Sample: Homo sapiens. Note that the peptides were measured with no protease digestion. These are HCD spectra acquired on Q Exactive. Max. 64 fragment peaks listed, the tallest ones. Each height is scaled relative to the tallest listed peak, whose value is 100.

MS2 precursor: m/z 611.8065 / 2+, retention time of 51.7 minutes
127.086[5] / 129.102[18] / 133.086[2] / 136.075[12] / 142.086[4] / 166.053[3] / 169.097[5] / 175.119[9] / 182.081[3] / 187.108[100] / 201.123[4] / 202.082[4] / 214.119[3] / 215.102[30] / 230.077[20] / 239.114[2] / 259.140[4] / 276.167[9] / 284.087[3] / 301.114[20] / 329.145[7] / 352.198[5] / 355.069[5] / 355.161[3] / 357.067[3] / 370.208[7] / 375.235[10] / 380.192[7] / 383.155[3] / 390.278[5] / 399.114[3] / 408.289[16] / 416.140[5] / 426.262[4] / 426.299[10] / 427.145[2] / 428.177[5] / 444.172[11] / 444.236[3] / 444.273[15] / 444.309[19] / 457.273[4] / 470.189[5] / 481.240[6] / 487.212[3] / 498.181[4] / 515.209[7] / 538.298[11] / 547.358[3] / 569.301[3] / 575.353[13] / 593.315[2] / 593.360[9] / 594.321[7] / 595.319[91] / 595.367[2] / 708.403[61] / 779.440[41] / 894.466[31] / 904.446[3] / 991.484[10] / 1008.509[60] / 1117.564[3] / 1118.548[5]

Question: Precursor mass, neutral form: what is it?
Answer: Applying (m/z − 1.00728) × 2 yields 1221.598 Da.

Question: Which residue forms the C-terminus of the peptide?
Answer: That is arginine (R).

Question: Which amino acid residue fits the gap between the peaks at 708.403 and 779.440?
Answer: The residue matching the gap of 71.037 is alanine (A), residue mass 71.037.

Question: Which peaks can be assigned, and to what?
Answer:
175.119,y1 +R
276.167,y2 +T
375.235,y3 +V
538.298,y4 +Y
595.319,y5 +G
708.403,y6 +L
779.440,y7 +A
894.466,y8 +D
1008.509,y9 +N
215.102,b2 +DV
329.145,b3 +N
444.172,b4 +D
515.209,b5 +A
259.140,y2-17
991.484,y9-17
427.145,b4-17
498.181,b5-17
187.108,a2
487.212,a5
201.123,internal VT
202.082,internal ND-28
214.119,internal VN
230.077,internal ND
301.114,internal NDA
136.075,immonium Y

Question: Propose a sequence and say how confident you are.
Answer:
#1 DVNDALGYVTR | 99%